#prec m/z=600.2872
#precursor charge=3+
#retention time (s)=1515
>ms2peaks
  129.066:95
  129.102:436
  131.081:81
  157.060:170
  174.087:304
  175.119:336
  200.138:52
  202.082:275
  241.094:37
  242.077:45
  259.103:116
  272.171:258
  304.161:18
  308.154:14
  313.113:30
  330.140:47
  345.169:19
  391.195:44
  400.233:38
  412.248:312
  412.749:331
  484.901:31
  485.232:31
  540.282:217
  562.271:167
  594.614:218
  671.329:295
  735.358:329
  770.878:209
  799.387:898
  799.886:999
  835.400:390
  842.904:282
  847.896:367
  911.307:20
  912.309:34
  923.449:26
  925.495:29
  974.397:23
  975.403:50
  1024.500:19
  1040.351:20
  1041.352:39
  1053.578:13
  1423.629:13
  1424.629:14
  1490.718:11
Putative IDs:
#1 NSGAQFDRKEQFSER [99%]
Elemental formula: C75H115N25O27 | Matched intensity: 64% | Bond coverage: 10 of 14 | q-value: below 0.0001 | Protein: PCF11 cleavage and polyadenylation factor subunit (Pcf11, A0A9S4HM55) | Species: Mus musculus | Precursor neutral mass: 1797.840 Da
Fragment annotation: internal GA 129.066, a2 174.087, y1 175.119, b2 202.082, b3-H2O 241.094, b3-NH3 242.077, b3 259.103, y2 304.161, b4-NH3 313.113, b4 330.140, y3 391.195, internal DRK 400.233, y8 2+ 540.282, y14 3+ 562.271, precursor-NH3 3+ 594.614, y10 2+ 671.329, y11 2+ 735.358, y12 2+ 770.878, y13 2+ 799.387, y13 2+ 13C 799.886, y14 2+ 842.904, y7 923.449

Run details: The sample is from Mus musculus. Recorded for this sample: material: nuclear extract; extract: GFP-trap immunoprecipitate. The enzyme used for digestion was trypsin. Note that the data were acquired on Q Exactive HF-X with HCD fragmentation.